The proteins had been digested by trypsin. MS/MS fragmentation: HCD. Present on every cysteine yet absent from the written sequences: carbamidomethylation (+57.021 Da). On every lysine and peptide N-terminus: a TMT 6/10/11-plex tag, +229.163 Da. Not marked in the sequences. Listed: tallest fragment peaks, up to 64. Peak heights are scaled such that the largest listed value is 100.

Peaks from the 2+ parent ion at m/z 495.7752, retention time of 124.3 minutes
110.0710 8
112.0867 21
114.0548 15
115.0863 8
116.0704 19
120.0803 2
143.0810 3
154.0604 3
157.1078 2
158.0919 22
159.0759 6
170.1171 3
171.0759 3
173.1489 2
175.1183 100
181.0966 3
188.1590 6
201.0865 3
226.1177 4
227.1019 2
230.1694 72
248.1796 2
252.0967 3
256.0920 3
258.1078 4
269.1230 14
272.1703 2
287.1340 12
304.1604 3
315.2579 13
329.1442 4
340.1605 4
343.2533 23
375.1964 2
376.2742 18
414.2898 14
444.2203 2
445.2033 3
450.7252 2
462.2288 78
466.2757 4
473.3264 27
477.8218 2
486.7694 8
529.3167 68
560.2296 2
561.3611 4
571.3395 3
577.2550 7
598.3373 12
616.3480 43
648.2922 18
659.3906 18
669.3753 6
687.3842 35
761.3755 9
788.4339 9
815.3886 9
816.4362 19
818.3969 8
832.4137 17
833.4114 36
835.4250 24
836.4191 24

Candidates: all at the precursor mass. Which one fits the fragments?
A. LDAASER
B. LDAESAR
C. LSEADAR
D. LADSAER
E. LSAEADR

Pick D, LADSAER. Matched b and y ions per candidate: 8 for A, 6 for B, 4 for C, 11 for D and 4 for E.

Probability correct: 0.99
Peak identities:
y1	175.1183
y2	304.1604
y3	375.1964
y4	462.2288
y5	577.2550
y6	648.2922
b1	343.2533
b2	414.2898
b3	529.3167
b4	616.3480
b5	687.3842
y1-18	157.1078
y1-17	158.0919
y2-17	287.1340
y4-18	444.2203
y4-17	445.2033
y5-17	560.2296
b4-18	598.3373
b5-18	669.3753
a1	315.2579
a5	659.3906
prec-18^2	486.7694
internal SA	159.0759
internal AE	201.0865
Imm-R-17	112.0867
whole tag	230.1694